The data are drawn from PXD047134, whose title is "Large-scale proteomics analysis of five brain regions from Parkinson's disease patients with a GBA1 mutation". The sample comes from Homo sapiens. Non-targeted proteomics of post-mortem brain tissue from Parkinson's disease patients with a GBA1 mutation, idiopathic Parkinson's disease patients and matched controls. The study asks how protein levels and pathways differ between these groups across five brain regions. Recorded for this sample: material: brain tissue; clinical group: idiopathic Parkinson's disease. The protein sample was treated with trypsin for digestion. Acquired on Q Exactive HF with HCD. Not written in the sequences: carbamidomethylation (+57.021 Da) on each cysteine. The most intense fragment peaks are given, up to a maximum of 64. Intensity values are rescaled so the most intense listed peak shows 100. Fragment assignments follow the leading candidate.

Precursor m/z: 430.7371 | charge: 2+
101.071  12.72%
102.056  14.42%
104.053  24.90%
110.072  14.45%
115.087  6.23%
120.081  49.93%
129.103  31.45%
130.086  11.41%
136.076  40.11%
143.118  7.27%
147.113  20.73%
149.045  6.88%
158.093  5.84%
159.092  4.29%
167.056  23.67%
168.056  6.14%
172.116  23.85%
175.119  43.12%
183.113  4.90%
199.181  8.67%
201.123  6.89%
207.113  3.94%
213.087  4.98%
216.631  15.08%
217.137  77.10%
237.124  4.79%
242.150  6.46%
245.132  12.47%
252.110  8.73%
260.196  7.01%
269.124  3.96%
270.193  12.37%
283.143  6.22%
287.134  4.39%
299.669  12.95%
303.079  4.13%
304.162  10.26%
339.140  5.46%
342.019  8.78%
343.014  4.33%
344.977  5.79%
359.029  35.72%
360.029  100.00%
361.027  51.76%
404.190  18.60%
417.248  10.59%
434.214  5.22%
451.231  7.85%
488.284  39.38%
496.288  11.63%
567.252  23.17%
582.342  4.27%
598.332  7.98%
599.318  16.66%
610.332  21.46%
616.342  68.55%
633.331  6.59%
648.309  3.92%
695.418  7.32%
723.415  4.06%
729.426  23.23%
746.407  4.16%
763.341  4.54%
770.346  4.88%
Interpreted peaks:
Q immonium	101.071
E immonium	102.056
M immonium	104.053
y(1)-NH3	158.093
y(1)	175.119
a(2)	217.137
b(2)	245.132
y(2)-NH3	287.134
y(5)-H2O^2	299.669
y(2)	304.162
y(3)	417.248
y(4)	488.284
y(5)-H2O	598.332
y(5)-NH3	599.318
y(5)	616.342
y(6)	729.426
Top candidate: MLQALER
Certainty: tentative
Also possible: MLQAIER (tentative)
Neutral mass: 859.460 Da